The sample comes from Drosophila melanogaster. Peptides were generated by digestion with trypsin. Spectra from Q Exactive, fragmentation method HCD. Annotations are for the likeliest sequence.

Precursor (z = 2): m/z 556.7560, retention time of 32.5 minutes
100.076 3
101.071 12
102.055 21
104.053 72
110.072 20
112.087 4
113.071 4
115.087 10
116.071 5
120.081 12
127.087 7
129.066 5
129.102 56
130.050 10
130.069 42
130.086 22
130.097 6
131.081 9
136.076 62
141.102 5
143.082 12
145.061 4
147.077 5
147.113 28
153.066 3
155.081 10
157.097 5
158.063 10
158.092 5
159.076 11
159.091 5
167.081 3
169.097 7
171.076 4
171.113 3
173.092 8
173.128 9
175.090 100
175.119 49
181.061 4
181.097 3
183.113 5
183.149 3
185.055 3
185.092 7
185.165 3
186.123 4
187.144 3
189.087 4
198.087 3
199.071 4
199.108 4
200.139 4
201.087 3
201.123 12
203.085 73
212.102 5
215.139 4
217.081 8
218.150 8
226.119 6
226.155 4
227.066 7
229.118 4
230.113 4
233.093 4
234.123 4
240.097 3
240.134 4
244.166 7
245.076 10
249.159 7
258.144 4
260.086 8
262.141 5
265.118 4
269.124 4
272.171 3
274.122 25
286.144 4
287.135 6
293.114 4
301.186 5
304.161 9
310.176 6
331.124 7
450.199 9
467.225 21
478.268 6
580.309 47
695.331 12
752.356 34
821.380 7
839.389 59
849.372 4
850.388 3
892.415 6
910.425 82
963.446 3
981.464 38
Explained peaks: 175.119 (y1), 304.161 (y2), 467.225 (y3), 580.309 (y4), 695.331 (y5), 752.356 (y6), 839.389 (y7), 910.425 (y8), 981.464 (y9), 203.085 (b2), 274.122 (b3), 158.092 (y1-NH3), 287.135 (y2-NH3), 450.199 (y3-NH3), 821.380 (y7-H2O), 892.415 (y8-H2O), 963.446 (y9-H2O), 175.090 (a2), 115.087 (internal AA-CO), 131.081 (internal AS-CO), 143.082 (internal AA), 145.061 (internal SG), 159.076 (internal AS), 201.123 (internal DI-CO), 212.102 (internal AAS-H2O), 229.118 (internal DI), 230.113 (internal AAS), 260.086 (internal SGD), 265.118 (internal YE-CO), 293.114 (internal YE), 331.124 (internal ASGD), 102.055 (immonium E), 104.053 (immonium M), 112.087 (immonium R-NH3), 136.076 (immonium Y)
Candidate: MAASGDIYER (very high, 99%)
Chemical formula: C46H73N13O17S
Monoisotopic mass: 1111.4968 Da
Share of listed intensity explained: 63%
Backbone bonds with an ion: 9 of 9
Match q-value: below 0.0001
Order not shown by the fragments: none